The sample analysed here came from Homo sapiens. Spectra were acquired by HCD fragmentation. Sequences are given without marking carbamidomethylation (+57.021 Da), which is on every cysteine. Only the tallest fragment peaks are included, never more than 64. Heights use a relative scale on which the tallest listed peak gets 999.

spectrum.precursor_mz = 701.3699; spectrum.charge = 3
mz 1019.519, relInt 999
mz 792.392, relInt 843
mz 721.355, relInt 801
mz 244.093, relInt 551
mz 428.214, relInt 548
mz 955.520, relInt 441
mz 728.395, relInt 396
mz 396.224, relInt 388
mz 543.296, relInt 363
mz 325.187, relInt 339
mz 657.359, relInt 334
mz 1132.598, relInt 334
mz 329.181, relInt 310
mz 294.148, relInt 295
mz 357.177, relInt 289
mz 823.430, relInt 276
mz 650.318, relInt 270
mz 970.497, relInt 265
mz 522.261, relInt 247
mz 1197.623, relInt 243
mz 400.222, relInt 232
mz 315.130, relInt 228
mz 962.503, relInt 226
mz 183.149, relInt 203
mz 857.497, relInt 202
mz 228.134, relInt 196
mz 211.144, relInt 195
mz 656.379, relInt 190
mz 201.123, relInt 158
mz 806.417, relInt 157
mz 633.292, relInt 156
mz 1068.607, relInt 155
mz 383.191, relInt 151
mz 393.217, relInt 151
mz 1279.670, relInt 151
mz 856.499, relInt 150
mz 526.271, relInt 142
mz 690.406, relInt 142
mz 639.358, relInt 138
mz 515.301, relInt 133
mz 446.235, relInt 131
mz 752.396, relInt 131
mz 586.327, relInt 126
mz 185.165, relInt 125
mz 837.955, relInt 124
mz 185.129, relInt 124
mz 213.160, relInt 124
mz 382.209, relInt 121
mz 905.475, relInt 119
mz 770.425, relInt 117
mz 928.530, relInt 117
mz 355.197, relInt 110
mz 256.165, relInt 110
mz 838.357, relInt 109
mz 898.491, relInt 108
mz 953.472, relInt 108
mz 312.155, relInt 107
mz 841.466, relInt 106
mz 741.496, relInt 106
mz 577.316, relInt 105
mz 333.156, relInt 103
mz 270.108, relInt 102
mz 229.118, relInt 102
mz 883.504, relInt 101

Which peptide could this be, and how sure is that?
AGDLAPINAFIGGLAAQEVM(ox)K
Certainty: 99%

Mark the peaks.
y2 +M(ox)K 294.15, y3 +V 393.22, y4 +E 522.26, y5 +Q 650.32, y6 +A 721.36, y7 +A 792.39, y8 +L 905.48, y9 +G 962.50, y10 +G 1019.52, y11 +I 1132.60, y12 +F 1279.67, y16^2+ 837.96, b3 +AGD 244.09, b4 +L 357.18, b5 +A 428.21, b8 +PIN 752.40, b9 +A 823.43, b10 +F 970.50, b13 +IGG 1197.62, y5-NH3 633.29, y6-CH4SO 657.36, y7-CH4SO 728.40, y10-CH4SO 955.52, y11-CH4SO 1068.61, b10-NH3 953.47, a4 329.18, a5 400.22, int. PI-CO 183.15, int. LA 185.13, int. DL-CO 201.12, int. PI 211.14, int. IN 228.13, int. DL 229.12, int. LAA 256.17, int. PIN 325.19, int. NAF 333.16, int. APIN 396.22, int. PINAF 543.30, int. PINAFI 656.38

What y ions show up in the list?
y2, y3, y4, y5, y6, y7, y8, y9, y10, y11, y12 and y16.

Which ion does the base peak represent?
m/z 1019.519 is labelled y10, which refers to the last 10 residues (GGLAAQEVMK), charge 1+.